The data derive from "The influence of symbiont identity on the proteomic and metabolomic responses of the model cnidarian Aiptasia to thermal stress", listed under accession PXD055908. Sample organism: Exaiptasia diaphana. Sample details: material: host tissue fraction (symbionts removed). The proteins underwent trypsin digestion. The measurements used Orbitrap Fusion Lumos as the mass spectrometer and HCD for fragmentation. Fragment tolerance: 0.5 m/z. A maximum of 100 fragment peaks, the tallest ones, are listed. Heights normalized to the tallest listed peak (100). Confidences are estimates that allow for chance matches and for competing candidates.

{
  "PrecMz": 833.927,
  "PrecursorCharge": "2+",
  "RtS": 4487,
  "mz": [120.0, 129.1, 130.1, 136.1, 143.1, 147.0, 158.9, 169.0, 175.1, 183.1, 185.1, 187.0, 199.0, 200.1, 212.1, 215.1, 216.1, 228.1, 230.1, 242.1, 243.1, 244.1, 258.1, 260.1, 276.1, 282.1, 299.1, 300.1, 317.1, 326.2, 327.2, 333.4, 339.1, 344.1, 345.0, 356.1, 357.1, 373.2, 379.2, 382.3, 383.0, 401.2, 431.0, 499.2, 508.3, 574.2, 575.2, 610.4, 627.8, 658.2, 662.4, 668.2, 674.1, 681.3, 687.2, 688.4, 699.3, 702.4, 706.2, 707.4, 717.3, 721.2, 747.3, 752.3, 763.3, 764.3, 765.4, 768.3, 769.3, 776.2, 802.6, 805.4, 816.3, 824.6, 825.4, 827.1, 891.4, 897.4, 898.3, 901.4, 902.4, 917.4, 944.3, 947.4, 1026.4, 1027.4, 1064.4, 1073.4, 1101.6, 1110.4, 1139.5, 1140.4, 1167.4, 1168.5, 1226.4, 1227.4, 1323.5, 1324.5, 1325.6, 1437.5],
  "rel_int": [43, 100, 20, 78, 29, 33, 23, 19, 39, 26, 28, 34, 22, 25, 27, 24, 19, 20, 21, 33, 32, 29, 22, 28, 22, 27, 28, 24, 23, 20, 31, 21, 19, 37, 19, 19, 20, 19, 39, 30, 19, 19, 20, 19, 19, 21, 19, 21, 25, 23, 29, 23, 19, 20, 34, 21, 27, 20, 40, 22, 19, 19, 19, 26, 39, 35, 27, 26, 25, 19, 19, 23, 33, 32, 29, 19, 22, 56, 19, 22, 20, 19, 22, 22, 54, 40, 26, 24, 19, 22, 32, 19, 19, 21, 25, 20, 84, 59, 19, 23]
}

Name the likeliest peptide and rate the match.
KTNPSLEEFIEGFR
How sure: 99%
Other contenders: n/a

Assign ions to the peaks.
1323.5 [y11] | 1324.5 [y11 isotope] | 897.4 [y7] | 1026.4 [y8] | 120.0 [imm(F)] | 1027.4 [y8 isotope] | 379.2 [y3] | 175.1 [y1] | 344.1 [b3] | 824.6 [prec-H2O++] | 1139.5 [y9] | 327.2 [b3-NH3] | 662.4 [y11++] | 212.1 [b2-H2O] | 752.3 [b7-H2O] | 768.3 [y6] | 1226.4 [y10] | 1437.5 [y12] | 230.1 [b2] | 326.2 [b3-H2O] | 1227.4 [y10 isotope] | 898.3 [y7 isotope] | 508.3 [y4] | 1140.4 [y9 isotope]

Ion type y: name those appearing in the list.
y1, y3, y4, y6, y7, y8, y9, y10, y11 and y12.

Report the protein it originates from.
EF-hand domain-containing protein (A0A913YBM6), residues 102 to 115.

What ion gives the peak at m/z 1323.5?
The ion y11 gives the peak at m/z 1323.5; it corresponds to the last 11 residues (PSLEEFIEGFR), charge 1+.

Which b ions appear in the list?
b2 and b3.